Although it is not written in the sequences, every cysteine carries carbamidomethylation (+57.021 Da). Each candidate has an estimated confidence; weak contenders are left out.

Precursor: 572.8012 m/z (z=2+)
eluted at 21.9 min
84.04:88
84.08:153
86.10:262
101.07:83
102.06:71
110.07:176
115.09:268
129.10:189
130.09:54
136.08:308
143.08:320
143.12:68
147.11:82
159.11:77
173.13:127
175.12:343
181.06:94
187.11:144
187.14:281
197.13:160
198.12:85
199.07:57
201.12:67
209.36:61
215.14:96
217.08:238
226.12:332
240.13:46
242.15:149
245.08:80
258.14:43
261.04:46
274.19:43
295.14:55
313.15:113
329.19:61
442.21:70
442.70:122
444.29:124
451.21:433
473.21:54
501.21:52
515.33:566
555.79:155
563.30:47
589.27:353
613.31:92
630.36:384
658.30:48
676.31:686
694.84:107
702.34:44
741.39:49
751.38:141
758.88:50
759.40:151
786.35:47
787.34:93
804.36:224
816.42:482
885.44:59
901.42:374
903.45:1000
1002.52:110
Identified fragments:
ion	m/z
y1 +R	175.12
y2 +V	274.19
y4 +GL	444.29
y5 +A	515.33
y6 +N(deam)	630.36
y7 +E	759.40
y8 +G	816.42
y9 +S	903.45
y10 +V	1002.52
b2 +AA	143.08
b3 +V	242.15
b4 +S	329.19
y7-H2O	741.39
y9-H2O	885.44
a2	115.09
imm. E-H2O	84.04
imm. L/I	86.10
imm. E	102.06
Proposed peptide: AAVSGEN(deam)AGLVR
Confidence in the match: firm
Monoisotopic mass: 1143.5884 Da; Backbone bonds with an ion: 9 of 11; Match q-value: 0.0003; Measured neutral mass: 1143.588 Da

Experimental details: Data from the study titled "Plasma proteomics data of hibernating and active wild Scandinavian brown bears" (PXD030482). The biological source of the sample is Ursus arctos arctos. Proteolysis: trypsin. Measured on Q Exactive HF (HCD).